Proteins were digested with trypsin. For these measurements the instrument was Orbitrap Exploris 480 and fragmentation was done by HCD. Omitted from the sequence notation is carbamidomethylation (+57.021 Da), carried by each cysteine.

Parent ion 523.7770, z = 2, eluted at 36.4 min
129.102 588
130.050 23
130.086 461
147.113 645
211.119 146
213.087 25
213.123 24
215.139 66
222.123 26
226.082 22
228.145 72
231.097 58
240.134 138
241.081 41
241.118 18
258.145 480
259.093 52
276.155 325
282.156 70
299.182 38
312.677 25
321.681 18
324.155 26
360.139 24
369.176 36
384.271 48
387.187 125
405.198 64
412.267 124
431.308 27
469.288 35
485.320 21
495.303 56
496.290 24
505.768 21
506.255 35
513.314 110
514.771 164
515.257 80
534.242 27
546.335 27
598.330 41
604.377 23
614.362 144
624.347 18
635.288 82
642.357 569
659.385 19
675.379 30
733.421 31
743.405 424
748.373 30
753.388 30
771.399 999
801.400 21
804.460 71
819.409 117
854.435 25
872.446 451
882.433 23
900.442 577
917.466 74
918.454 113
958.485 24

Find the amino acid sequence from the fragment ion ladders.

From precursor m/z 523.7770 and charge 2+, the neutral mass comes to 1045.539 Da.

Here is the y series, read from the C-terminus and starting from water plus a proton (19.018):
y1 147.113: +128.095 = K
y2 276.155: +129.042 = E
y3 405.198: +129.043 = E
y4 534.242: +129.044 = E
y5 635.288: +101.046 = T
y6 748.373: +113.085 = L/I
y7 819.409: +71.036 = A
Final y -> MH+: 227.14 = perhaps A + R, or L/I + N, or Q + V (order unknown)

b series, reading in from the N-terminus, initial value a proton (1.007):
b2 228.145: +227.138 = perhaps A + R, or L/I + N, or Q + V (order unknown)
b3 299.182: +71.037 = A
b4 412.267: +113.085 = L/I
b5 513.314: +101.047 = T
b6 642.357: +129.043 = E
b7 771.399: +129.042 = E
b8 900.442: +129.043 = E
End of the b ladder to MH+ - H2O: 128.09 = K

That gives <gap 227.138>ALTEEEK; these steps do not settle the rest. L is written for L/I.

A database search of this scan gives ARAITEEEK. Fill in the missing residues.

- AR: calculated 227.138, observed 227.138
The peptide's calculated mass is 1045.540 Da.

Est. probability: 99%
Annotation:
- y1-H2O, 129.102
- y1-NH3, 130.086
- y1, 147.113
- b2-NH3, 211.119
- int(TE-H2O), 213.087
- int(IT), 215.139
- b2, 228.145
- int(TE), 231.097
- int(EE-H2O), 241.081
- y2-H2O, 258.145
- int(EE), 259.093
- y2, 276.155
- b3-NH3, 282.156
- b3, 299.182
- b6-H2O++, 312.677
- b6++, 321.681
- int(TEE), 360.139
- a4, 384.271
- y3-H2O, 387.187
- y3, 405.198
- b4, 412.267
- a5, 485.320
- b5-H2O, 495.303
- b5-NH3, 496.290
- b5, 513.314
- p-H2O++, 514.771
- y4, 534.242
- a6, 614.362
- b6-H2O, 624.347
- y5, 635.288
- b6, 642.357
- a7, 743.405
- y6, 748.373
- b7-H2O, 753.388
- b7, 771.399
- y7-H2O, 801.400
- y7, 819.409
- a8, 872.446
- b8-H2O, 882.433
- b8, 900.442
- y8-NH3, 958.485